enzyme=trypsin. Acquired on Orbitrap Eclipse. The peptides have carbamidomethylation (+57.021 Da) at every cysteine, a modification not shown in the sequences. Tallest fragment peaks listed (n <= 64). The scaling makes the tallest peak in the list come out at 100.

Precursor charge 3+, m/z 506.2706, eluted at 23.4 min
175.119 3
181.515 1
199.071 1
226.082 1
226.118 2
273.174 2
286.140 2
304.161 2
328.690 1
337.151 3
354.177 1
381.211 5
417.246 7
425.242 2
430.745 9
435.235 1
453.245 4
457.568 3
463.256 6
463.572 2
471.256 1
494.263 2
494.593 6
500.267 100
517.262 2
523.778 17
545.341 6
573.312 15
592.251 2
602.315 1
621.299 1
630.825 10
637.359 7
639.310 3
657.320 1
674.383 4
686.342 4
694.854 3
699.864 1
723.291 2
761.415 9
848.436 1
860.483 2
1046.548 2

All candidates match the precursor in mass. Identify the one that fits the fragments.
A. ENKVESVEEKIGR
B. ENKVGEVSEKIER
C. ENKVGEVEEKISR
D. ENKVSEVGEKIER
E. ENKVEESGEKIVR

The answer is B. The matched b and y ions number 6 for A, 16 for B, 11 for C, 11 for D and 6 for E.

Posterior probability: 99%
Annotated peaks: [(500.267, "parent-H2O^3"), (523.778, "y9^2"), (573.312, "y10^2"), (761.415, "y6"), (430.745, "y7^2"), (637.359, "y11^2"), (417.246, "y3"), (463.256, "y12^3"), (545.341, "y4"), (381.211, "y6^2"), (453.245, "b4-H2O"), (674.383, "y5"), (175.119, "y1"), (639.310, "b6-H2O"), (1046.548, "y9"), (304.161, "y2"), (860.483, "y7"), (425.242, "y11^3"), (273.174, "y4^2"), (286.140, "internal-VGE"), (226.082, "b2-H2O"), (657.320, "b6"), (471.256, "b4"), (354.177, "b3-H2O"), (328.690, "y5-H2O^2")]